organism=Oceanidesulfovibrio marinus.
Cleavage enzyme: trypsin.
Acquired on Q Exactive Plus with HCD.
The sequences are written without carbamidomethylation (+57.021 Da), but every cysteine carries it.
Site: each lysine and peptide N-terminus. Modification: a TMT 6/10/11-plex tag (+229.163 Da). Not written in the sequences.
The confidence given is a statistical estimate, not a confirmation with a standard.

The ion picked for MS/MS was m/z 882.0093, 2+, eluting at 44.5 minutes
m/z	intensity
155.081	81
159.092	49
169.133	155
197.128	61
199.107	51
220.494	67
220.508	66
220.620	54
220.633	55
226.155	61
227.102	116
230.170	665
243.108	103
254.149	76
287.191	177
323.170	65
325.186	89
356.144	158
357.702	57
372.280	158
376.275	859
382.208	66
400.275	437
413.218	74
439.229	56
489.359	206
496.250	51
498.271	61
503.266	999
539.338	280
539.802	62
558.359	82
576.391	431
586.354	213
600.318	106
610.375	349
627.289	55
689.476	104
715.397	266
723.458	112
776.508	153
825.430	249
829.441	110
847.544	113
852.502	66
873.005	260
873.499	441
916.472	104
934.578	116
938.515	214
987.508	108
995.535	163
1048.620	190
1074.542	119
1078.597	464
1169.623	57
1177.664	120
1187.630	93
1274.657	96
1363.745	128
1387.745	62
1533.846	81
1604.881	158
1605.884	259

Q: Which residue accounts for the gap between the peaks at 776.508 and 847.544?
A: Subtraction gives 71.036, which matches the residue mass of alanine (A) (71.037).

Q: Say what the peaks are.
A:
159.09 imm. W
230.17 tag ion
287.19 b1
372.28 a2
376.28 y1
400.28 b2
489.36 y2
558.36 a3
576.39 y3
586.35 b3
689.48 y4
715.40 b4
776.51 y5
829.44 b5
847.54 y6
873.01 precursor-H2O++
873.50 precursor-NH3++
916.47 b6
934.58 y7
987.51 b7
1048.62 y8
1074.54 b8
1169.62 b9-H2O
1177.66 y9
1187.63 b9
1274.66 b10
1363.75 y10
1387.75 b11

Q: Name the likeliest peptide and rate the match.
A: GLWENSASISLK
Reliability: high
Close rivals: none

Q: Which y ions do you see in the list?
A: y1, y2, y3, y4, y5, y6, y7, y8, y9 and y10.

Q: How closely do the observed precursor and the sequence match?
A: Computed m/z 882.0088, giving +0.5 ppm error.